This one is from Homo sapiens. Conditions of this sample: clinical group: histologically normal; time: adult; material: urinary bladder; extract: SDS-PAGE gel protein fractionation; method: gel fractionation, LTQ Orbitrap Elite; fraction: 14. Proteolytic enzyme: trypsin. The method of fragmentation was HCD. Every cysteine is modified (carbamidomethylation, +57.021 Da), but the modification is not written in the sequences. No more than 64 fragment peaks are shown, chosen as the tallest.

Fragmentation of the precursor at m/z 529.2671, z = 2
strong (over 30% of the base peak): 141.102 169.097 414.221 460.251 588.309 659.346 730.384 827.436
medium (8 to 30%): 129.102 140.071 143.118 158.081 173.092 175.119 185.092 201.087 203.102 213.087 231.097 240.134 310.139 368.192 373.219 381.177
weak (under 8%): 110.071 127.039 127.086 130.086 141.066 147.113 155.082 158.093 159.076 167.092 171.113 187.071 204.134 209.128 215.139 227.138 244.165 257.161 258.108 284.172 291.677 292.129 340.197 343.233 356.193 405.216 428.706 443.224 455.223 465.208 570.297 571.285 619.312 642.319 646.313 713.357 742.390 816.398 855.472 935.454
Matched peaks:
  141.102 int. PA-CO
  158.093 y_1-NH3
  169.097 int. PA
  175.119 y_1
  185.092 int. SP
  203.102 a_2
  213.087 b_2-H2O
  231.097 b_2
  240.134 int. PAA
  310.139 b_3-H2O
  356.193 y_3-NH3
  368.192 int. PAAQ
  373.219 y_3
  381.177 b_4-H2O
  405.216 y_8-H2O²⁺
  414.221 y_8²⁺
  443.224 y_4-NH3
  455.223 int. PAAQS
  460.251 y_4
  570.297 y_5-H2O
  571.285 y_5-NH3
  588.309 y_5
  642.319 y_6-NH3
  659.346 y_6
  713.357 y_7-NH3
  730.384 y_7
  827.436 y_8
Match: ETPAAQSPTR [99%]
Mass error: -0.3 ppm; Bond coverage: 7 of 9; Taxon: Homo sapiens; Precursor neutral mass: 1056.520 Da; Order taken from the database: E1-T2, P8-T9